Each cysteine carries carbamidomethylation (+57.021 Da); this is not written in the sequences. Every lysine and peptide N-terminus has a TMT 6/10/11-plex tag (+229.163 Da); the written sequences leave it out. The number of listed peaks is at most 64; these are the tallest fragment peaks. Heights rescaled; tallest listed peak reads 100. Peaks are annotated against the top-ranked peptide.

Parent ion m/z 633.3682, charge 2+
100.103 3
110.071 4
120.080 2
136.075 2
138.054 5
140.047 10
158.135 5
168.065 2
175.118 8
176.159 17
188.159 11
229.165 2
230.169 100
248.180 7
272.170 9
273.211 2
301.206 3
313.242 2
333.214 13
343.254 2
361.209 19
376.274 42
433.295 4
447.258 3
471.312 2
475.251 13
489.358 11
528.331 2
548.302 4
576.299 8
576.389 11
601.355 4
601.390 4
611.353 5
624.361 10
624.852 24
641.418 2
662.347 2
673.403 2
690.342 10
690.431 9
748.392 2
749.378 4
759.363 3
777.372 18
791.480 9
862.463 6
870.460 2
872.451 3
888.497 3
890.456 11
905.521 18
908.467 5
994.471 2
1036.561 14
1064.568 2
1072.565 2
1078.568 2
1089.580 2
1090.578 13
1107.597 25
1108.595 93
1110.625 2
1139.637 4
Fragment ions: 376.274 -> y1 +K | 489.358 -> y2 +I | 576.389 -> y3 +S | 690.431 -> y4 +N | 791.480 -> y5 +T | 905.521 -> y6 +N | 361.209 -> b1 +M | 475.251 -> b2 +N | 576.299 -> b3 +T | 690.342 -> b4 +N | 777.372 -> b5 +S | 890.456 -> b6 +I | 673.403 -> y4-NH3 | 888.497 -> y6-NH3 | 759.363 -> b5-H2O | 872.451 -> b6-H2O | 333.214 -> a1 | 447.258 -> a2 | 548.302 -> a3 | 662.347 -> a4 | 749.378 -> a5 | 862.463 -> a6 | 624.361 -> precursor-H2O++ | 624.852 -> precursor-NH3++ | 230.169 -> cleaved tag
Assignment: MNTNSIK
Chance of being right: 99%
Other contenders: none in contention
Modified residues: only the fixed ones
Elemental formula: C48[13C]8H98N12[15N]2O16S
Mass error: +0.3 ppm
Bonds covered: 6 of 6
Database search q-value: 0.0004
Protein match: Uncharacterized protein (NEMVEDRAFT_v1g213637, A7SKE3)
Position in protein: 55-61
Organism: Nematostella vectensis
Neutral mass: 1264.722 Da

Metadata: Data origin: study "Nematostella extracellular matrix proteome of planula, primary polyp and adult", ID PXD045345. The sample analysed here came from Nematostella vectensis. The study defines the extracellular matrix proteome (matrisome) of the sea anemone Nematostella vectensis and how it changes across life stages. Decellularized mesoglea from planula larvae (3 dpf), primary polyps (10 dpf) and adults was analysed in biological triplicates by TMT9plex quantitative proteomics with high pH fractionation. Experimental condition: material: decellularized mesoglea (extracellular matrix). For digestion, trypsin was used. Analysis was carried out on Q Exactive.